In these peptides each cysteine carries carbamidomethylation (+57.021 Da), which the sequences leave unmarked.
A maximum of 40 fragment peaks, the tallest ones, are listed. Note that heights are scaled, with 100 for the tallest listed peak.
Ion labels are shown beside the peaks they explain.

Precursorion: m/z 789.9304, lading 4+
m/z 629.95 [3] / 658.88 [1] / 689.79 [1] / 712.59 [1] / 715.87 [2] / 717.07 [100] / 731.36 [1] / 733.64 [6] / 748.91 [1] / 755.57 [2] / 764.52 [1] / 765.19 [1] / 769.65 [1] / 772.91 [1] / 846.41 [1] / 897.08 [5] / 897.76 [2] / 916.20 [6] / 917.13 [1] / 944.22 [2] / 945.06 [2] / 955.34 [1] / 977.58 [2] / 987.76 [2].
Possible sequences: no peptide assigned

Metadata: Proteins were subjected to digestion with trypsin. The fragments were produced by CID. Fragment m/z values are accurate only to about 0.5.